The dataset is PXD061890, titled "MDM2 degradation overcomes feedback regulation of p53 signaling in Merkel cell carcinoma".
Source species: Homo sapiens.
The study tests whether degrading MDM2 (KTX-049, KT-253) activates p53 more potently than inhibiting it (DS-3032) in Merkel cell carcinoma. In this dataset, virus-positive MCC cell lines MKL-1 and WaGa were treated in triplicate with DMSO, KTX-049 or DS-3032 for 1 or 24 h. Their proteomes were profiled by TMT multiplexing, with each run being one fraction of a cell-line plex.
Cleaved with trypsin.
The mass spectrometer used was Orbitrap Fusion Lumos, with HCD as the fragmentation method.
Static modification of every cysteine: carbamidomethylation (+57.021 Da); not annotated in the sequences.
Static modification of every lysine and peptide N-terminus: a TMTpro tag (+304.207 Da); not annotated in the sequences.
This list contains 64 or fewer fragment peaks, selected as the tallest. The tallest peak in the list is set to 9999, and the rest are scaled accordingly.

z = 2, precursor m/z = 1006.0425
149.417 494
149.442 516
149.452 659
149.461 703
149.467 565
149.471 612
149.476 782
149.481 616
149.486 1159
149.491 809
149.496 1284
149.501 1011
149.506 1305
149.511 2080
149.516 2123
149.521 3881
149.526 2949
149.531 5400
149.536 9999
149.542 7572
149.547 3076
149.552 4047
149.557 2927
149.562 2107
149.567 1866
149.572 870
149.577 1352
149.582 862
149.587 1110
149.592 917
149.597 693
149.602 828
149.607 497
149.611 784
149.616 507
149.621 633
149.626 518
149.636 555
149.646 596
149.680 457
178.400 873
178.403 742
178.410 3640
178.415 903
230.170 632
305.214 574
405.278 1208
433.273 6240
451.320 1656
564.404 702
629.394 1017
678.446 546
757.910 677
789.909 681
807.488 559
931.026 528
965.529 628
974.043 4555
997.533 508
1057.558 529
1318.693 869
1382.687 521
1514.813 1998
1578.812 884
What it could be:
* QPVGNQEM[Oxidation]ENLK, probability 90%
Elemental formula: C73[13C]14H145N19[15N]4O28S
Calculated mass: 2010.0701 Da
Mass error: +0.2 ppm
Bond coverage: 7 of 11
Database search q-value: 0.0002
Neutral mass: 2010.070 Da
Order not shown by the fragments: P2-V3, G4-E7
What each peak is:
149.417 494 "n/a"
149.442 516 "n/a"
149.452 659 "n/a"
149.461 703 "n/a"
149.467 565 "n/a"
149.471 612 "n/a"
149.476 782 "n/a"
149.481 616 "n/a"
149.486 1159 "n/a"
149.491 809 "n/a"
149.496 1284 "n/a"
149.501 1011 "n/a"
149.506 1305 "n/a"
149.511 2080 "n/a"
149.516 2123 "n/a"
149.521 3881 "n/a"
149.526 2949 "n/a"
149.531 5400 "n/a"
149.536 9999 "n/a"
149.542 7572 "n/a"
149.547 3076 "n/a"
149.552 4047 "n/a"
149.557 2927 "n/a"
149.562 2107 "n/a"
149.567 1866 "n/a"
149.572 870 "n/a"
149.577 1352 "n/a"
149.582 862 "n/a"
149.587 1110 "n/a"
149.592 917 "n/a"
149.597 693 "n/a"
149.602 828 "n/a"
149.607 497 "n/a"
149.611 784 "n/a"
149.616 507 "n/a"
149.621 633 "n/a"
149.626 518 "n/a"
149.636 555 "n/a"
149.646 596 "n/a"
149.680 457 "n/a"
178.400 873 "n/a"
178.403 742 "n/a"
178.410 3640 "n/a"
178.415 903 "n/a"
230.170 632 "n/a"
305.214 574 "intact tag"
405.278 1208 "a1"
433.273 6240 "b1"
451.320 1656 "y1"
564.404 702 "y2"
629.394 1017 "b3"
678.446 546 "y3"
757.910 677 "y11-CH4SO^2+"
789.909 681 "y11^2+"
807.488 559 "y4"
931.026 528 "n/a"
965.529 628 "n/a"
974.043 4555 "precursor-CH4SO^2+"
997.533 508 "precursor-NH3^2+"
1057.558 529 "b7"
1318.693 869 "y9-CH4SO"
1382.687 521 "y9"
1514.813 1998 "y11-CH4SO"
1578.812 884 "y11"